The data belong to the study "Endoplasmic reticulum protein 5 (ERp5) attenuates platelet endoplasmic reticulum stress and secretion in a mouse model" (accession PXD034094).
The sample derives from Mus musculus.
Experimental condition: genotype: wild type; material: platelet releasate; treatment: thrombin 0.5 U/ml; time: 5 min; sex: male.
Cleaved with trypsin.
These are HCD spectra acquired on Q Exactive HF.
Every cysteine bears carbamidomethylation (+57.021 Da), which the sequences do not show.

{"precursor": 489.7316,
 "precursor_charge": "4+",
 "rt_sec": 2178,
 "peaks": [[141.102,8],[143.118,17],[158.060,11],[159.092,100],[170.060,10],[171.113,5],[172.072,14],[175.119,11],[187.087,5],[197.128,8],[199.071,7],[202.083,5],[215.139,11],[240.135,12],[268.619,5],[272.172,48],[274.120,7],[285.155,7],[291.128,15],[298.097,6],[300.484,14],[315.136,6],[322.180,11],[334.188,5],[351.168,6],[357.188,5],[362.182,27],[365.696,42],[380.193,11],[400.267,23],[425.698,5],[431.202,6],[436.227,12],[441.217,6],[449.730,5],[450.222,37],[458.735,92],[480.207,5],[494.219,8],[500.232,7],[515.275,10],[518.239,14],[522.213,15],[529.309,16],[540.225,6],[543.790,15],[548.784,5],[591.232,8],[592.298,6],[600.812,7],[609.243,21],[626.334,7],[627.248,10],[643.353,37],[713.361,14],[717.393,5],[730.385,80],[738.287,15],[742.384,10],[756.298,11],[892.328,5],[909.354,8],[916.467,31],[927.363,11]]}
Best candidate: EIHCSENGLWSNEKPR 99%
Mods: only the fixed ones
Chemical formula: C82H126N26O28S
Calculated mass: 1954.8956 Da
Precursor error: +0.9 ppm
Intensity explained: 77%
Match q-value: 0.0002
Source protein: Complement factor H (Cfh, P06909)
Protein positions: 189-204
Species: Mus musculus
Order taken from the database: E1-H3, S5-E6
Assignments: internal GL-CO at 143.118; immonium W at 159.092; internal GL at 171.113; internal NG at 172.072; y1 at 175.119; internal SN at 202.083; a2 at 215.139; y2 at 272.172; internal WS at 274.120; internal NGL at 285.155; internal HC at 298.097; y5^2+ at 322.180; b3-H2O at 362.182; y6^2+ at 365.696; b3 at 380.193; y3 at 400.267; y7-H2O^2+ at 449.730; y7-NH3^2+ at 450.222; y7^2+ at 458.735; y8^2+ at 515.275; b4-H2O at 522.213; y4 at 529.309; b4 at 540.225; y9^2+ at 543.790; y10-NH3^2+ at 592.298; y10^2+ at 600.812; b5-H2O at 609.243; y5 at 643.353; y6-NH3 at 713.361; y6 at 730.385; b6-H2O at 738.287; b6 at 756.298; b8-H2O at 909.354; y7 at 916.467; b8 at 927.363